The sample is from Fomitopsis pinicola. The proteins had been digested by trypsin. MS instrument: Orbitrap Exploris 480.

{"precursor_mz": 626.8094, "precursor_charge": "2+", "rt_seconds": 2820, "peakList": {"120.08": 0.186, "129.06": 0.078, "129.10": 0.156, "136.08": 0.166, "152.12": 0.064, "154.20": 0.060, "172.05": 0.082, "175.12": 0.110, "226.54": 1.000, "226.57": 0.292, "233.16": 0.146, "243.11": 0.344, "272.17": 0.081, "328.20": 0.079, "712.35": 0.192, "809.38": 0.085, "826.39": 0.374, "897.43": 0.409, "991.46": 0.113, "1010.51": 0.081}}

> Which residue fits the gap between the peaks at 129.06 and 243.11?
The match is asparagine (N): gap 114.05, residue mass 114.04.

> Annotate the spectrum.
y1 +R (175.12), y6 (712.35), y7 +N (826.39), y8 +A (897.43), y9 +L (1010.51), b2 +AG (129.06), b3 +N (243.11), immonium F (120.08)

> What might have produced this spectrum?
AGNLANSMATFR
Reliability: confident, 99%

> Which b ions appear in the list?
b2 and b3.